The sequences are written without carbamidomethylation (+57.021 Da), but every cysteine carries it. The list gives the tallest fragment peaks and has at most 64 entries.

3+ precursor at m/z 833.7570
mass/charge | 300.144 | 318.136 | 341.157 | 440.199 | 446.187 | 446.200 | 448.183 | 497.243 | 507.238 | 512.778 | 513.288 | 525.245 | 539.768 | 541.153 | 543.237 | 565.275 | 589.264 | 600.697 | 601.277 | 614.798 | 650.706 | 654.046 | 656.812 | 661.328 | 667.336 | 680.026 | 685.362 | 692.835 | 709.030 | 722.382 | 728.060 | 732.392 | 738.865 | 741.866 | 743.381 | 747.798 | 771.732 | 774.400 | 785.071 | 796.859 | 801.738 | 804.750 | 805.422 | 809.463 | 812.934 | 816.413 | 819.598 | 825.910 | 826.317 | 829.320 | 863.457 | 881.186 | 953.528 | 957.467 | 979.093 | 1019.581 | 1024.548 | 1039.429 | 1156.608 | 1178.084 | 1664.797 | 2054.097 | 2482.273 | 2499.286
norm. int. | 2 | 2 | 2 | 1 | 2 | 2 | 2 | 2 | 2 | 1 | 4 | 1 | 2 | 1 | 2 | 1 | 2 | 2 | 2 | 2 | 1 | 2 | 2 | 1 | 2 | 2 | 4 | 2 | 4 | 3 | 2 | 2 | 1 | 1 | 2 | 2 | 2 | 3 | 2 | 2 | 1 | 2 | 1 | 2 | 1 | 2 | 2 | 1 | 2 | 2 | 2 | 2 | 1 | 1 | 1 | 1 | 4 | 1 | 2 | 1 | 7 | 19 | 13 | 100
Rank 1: STEQPPHVEGDAVKADAGHVVVEK, 0.60
Fragment ions: [(318.136, "b3+"), (446.187, "b4+"), (512.778, "y10++"), (543.237, "b5+"), (589.264, "b11++"), (804.750, "y23+++"), (953.528, "y9+"), (1024.548, "y10+"), (2054.097, "y20+")]

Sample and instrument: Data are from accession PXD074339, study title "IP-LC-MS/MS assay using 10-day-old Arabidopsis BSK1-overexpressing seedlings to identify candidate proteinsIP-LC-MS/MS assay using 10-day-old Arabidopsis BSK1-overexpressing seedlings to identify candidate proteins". Sample: Arabidopsis thaliana. Conditions of this sample: material: seedlings; time: 10 days; extract: anti-GFP immunoprecipitation. Digestion: trypsin. MS instrument: timsTOF Pro | fragmentation: CID.